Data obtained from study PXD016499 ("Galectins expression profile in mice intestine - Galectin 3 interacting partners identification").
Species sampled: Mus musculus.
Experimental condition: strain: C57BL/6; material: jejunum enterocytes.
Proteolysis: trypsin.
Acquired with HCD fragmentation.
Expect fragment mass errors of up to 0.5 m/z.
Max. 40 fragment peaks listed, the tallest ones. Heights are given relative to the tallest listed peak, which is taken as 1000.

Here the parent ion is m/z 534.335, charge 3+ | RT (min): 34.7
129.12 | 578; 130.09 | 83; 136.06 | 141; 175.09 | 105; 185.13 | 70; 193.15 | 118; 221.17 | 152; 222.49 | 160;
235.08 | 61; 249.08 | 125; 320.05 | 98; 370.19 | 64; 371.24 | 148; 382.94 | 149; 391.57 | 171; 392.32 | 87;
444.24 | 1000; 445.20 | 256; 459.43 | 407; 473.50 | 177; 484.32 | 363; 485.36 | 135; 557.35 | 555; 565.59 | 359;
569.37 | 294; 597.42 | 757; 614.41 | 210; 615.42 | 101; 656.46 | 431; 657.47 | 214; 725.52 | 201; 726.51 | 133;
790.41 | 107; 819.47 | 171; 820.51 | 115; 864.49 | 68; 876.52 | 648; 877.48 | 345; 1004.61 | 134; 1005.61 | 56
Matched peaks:
mz,ion
175.09,y1 +R
444.24,y4 +PTA
557.35,y5 +L
656.46,y6 +V
819.47,y7 +Y
876.52,y8 +G
1004.61,y9 +K
371.24,b3 +RTI
484.32,b4 +I
597.42,b5 +I
725.52,b6 +K
473.50,b8(2+) +GY
382.94,b7-H2O(2+)
129.12,a1
569.37,a5
136.06,Y immonium
445.20,y4 iso1
485.36,b4 iso1
657.47,y6 iso1
820.51,y7 iso1
877.48,y8 iso1
1005.61,y9 iso1
Best match: RTIIIKGYVLPTAR - confident
Theoretical neutral mass: 1599.9824 Da | Bonds covered: 9 of 13 | Species: Mus musculus | Order not fixed by the main ion series: R1-I3, P11-A13